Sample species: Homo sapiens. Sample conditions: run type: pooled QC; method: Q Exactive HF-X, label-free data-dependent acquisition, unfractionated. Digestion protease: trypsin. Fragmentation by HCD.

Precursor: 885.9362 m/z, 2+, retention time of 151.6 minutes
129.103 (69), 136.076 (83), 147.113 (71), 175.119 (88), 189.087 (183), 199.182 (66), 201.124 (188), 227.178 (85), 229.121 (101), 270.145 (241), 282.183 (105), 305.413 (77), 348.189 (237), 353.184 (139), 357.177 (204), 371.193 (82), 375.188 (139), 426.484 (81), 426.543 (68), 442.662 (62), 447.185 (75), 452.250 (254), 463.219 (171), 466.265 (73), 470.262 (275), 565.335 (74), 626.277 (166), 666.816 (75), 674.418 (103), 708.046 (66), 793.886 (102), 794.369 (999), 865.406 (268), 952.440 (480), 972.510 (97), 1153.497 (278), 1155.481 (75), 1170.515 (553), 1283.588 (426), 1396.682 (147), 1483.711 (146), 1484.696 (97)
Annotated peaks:
y1 +K 147.11
y4 +GGS 348.19
y5 +D 463.22
y6 +Y 626.28
y8 +PA 794.37
y9 +A 865.41
y10 +S 952.44
y11 +W[Dioxidation] 1170.52
y12 +I 1283.59
y13 +L 1396.68
y14 +S 1483.71
b2 +ST 189.09
b4 +VS 375.19
y1-H2O 129.10
b3-H2O 270.15
b4-H2O 357.18
b5-H2O 470.26
int. LI-CO 199.18
int. TV 201.12
int. LI 227.18
int. PAYD 447.19
immonium Y 136.08
Proposed peptides:
1. STVSLIW[Dioxidation]SAPAYDGGSK (90%)
Modified residues: dioxidation on W7
Formula: C78H119N19O28
Theoretical neutral mass: 1769.8472 Da
Backbone bonds with an ion: 12 of 16
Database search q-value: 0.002
From protein: Titin (TTN, Q8WZ42)
Position in protein: 29880-29896